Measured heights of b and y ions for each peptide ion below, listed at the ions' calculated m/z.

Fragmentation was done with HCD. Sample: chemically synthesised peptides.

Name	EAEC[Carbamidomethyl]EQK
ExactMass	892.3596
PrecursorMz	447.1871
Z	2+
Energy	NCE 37
|| Mass || norm. int. || annotation ||
|| 147.113 || 1000 || y1 ||
|| 564.245 || 518 || y4 ||
|| 275.171 || 339 || y2 ||
|| 693.287 || 252 || y5 ||
|| 764.324 || 90 || y6 ||
$$$$

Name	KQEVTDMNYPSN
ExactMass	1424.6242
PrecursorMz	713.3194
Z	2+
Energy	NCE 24
|| Mass || norm. int. || annotation ||
|| 317.146 || 1000 || y3 ||
|| 1109.493 || 693 || b9 ||
|| 946.430 || 137 || b8 ||
|| 480.209 || 106 || y4 ||
|| 485.272 || 77 || b4 ||
|| 832.387 || 62 || b7 ||
|| 555.250 || 54 || b9^2+ ||
|| 701.346 || 51 || b6 ||
|| 220.093 || 49 || y2 ||
|| 133.061 || 40 || y1 ||
|| 603.777 || 32 || b10^2+ ||
|| 586.320 || 31 || b5 ||
|| 647.293 || 31 || b11^2+ ||
|| 941.367 || 22 || y8 ||
|| 594.252 || 19 || y5 ||
|| 386.203 || 14 || b3 ||
|| 725.292 || 12 || y6 ||
|| 473.719 || 12 || b8^2+ ||
|| 1293.578 || 10 || b11 ||
|| 257.161 || 10 || b2 ||
$$$$

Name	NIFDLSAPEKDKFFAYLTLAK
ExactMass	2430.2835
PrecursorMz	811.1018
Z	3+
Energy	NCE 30
|| Mass || norm. int. || annotation ||
|| 1102.586 || 1000 || y19^2+ ||
|| 228.134 || 808 || b2 ||
|| 835.961 || 418 || y14^2+ ||
|| 1029.051 || 378 || y18^2+ ||
|| 914.996 || 365 || y16^2+ ||
|| 971.538 || 234 || y17^2+ ||
|| 490.230 || 182 || b4 ||
|| 871.480 || 175 || y15^2+ ||
|| 375.203 || 165 || b3 ||
|| 926.535 || 138 || y8 ||
|| 779.466 || 114 || y7 ||
|| 432.282 || 114 || y4 ||
|| 218.150 || 106 || y2 ||
|| 1073.603 || 105 || y9 ||
|| 331.234 || 96 || y3 ||
|| 708.429 || 82 || y6 ||
|| 147.113 || 69 || y1 ||
|| 545.366 || 60 || y5 ||
|| 1670.915 || 55 || y14 ||
|| 603.314 || 43 || b5 ||
|| 1316.725 || 40 || y11 ||
|| 753.385 || 38 || b13^2+ ||
|| 722.914 || 38 || y12^2+ ||
|| 1107.578 || 31 || b19^2+ ||
|| 601.353 || 26 || y10^2+ ||
|| 1201.698 || 25 || y10 ||
|| 558.290 || 24 || b10^2+ ||
|| 690.346 || 18 || b6 ||
|| 761.383 || 17 || b7 ||
|| 1230.600 || 12 || b11 ||
|| 1444.820 || 12 || y12 ||
|| 787.435 || 11 || y13^2+ ||
|| 1358.695 || 11 || b12 ||
|| 1573.862 || 8 || y13 ||
|| 679.851 || 7 || b12^2+ ||
|| 658.866 || 7 || y11^2+ ||
|| 537.305 || 7 || y9^2+ ||
$$$$

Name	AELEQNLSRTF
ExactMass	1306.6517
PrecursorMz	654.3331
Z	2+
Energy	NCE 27
|| Mass || norm. int. || annotation ||
|| 865.453 || 1000 || y7 ||
|| 201.087 || 908 || b2 ||
|| 994.495 || 864 || y8 ||
|| 737.394 || 811 || y6 ||
|| 510.267 || 809 || y4 ||
|| 1107.579 || 494 || y9 ||
|| 623.351 || 381 || y5 ||
|| 314.171 || 366 || b3 ||
|| 423.235 || 234 || y3 ||
|| 267.134 || 213 || y2 ||
|| 1041.532 || 208 || b9 ||
|| 554.293 || 198 || y9^2+ ||
|| 443.214 || 193 || b4 ||
|| 798.399 || 102 || b7 ||
|| 521.270 || 87 || b9^2+ ||
|| 685.315 || 81 || b6 ||
|| 166.086 || 80 || y1 ||
|| 433.230 || 75 || y7^2+ ||
|| 571.272 || 62 || b5 ||
|| 571.794 || 46 || b10^2+ ||
|| 1142.580 || 39 || b10 ||
|| 497.751 || 33 || y8^2+ ||
|| 618.815 || 18 || y10^2+ ||
|| 885.431 || 15 || b8 ||
$$$$

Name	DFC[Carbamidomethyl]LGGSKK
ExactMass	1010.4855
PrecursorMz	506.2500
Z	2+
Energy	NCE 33
|| Mass || norm. int. || annotation ||
|| 749.397 || 1000 || y7 ||
|| 476.283 || 904 || y5 ||
|| 589.367 || 660 || y6 ||
|| 423.133 || 375 || b3 ||
|| 375.202 || 327 || y7^2+ ||
|| 448.737 || 271 || y8^2+ ||
|| 263.103 || 230 || b2 ||
|| 147.113 || 195 || y1 ||
|| 419.261 || 102 || y4 ||
|| 275.208 || 88 || y2 ||
|| 362.240 || 54 || y3 ||
$$$$

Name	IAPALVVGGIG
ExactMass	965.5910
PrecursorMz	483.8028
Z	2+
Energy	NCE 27
|| Mass || norm. int. || annotation ||
|| 778.482 || 1000 || b9 ||
|| 565.371 || 828 || b6 ||
|| 402.235 || 825 || y5 ||
|| 189.123 || 466 || y2 ||
|| 282.181 || 437 || b3 ||
|| 466.302 || 431 || b5 ||
|| 353.218 || 427 || b4 ||
|| 185.128 || 303 || b2 ||
|| 303.166 || 232 || y4 ||
|| 501.303 || 155 || y6 ||
|| 664.439 || 102 || b7 ||
|| 246.145 || 101 || y3 ||
|| 721.461 || 94 || b8 ||
$$$$

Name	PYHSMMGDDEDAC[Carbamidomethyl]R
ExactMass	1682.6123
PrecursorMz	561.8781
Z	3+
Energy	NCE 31
|| Mass || norm. int. || annotation ||
|| 521.214 || 1000 || y4 ||
|| 937.332 || 495 || y8 ||
|| 406.187 || 489 || y3 ||
|| 650.256 || 375 || y5 ||
|| 765.283 || 358 || y6 ||
|| 616.255 || 344 || b5 ||
|| 517.689 || 305 || b9^2+ ||
|| 460.175 || 260 || b8^2+ ||
|| 335.150 || 219 || y2 ||
|| 919.344 || 199 || b8 ||
|| 747.295 || 192 || b6 ||
|| 175.119 || 190 || y1 ||
|| 485.214 || 180 || b4 ||
|| 1034.371 || 147 || b9 ||
|| 880.310 || 135 || y7 ||
|| 398.182 || 103 || b3 ||
|| 1068.372 || 96 || y9 ||
|| 243.111 || 94 || b4^2+ ||
|| 374.151 || 75 || b6^2+ ||
|| 308.631 || 70 || b5^2+ ||
|| 261.123 || 66 || b2 ||
$$$$